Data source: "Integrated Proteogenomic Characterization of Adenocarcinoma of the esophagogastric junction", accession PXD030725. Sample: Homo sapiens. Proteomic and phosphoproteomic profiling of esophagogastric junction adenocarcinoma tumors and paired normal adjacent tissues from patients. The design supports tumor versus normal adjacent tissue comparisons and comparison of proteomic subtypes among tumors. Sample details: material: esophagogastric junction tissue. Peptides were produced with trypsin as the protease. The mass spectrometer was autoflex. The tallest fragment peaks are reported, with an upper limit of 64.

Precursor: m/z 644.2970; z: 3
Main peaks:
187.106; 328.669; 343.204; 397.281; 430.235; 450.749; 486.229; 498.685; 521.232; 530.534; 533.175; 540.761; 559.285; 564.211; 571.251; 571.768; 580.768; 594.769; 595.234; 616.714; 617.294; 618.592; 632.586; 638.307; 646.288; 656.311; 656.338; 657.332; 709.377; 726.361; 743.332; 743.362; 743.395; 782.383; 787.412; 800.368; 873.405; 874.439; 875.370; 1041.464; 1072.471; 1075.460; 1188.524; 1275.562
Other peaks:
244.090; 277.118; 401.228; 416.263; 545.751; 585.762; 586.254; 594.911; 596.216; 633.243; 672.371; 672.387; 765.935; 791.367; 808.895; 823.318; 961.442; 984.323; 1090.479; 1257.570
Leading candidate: GQFIDHDLDFSPESPAR - 99%
Modified residues: none | Elemental formula: C85H123N23O29 | Precursor error: -8.6 ppm | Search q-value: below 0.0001 | Taxon: Homo sapiens | Measured neutral mass: 1929.869 Da | Specificity: one end was not made by the enzyme | Order not shown by the fragments: G1-Q2, F3-I4, D5-H6, D7-D9, P15-R17
Annotated peaks: {"656.34": "y6+", "1041.46": "b9+", "559.29": "y5+", "873.41": "y15++", "743.36": "y7+", "1275.56": "b11+", "1188.52": "b10+", "594.77": "b10++", "638.31": "precursor-H2O+++", "430.24": "y4+", "328.67": "y6++", "743.33": "y13++", "343.20": "y3+", "617.29": "y11++", "521.23": "b9++", "586.25": "b10-NH3++", "585.76": "b10-H2O++", "791.37": "y14-NH3++", "1257.57": "b11-H2O+"}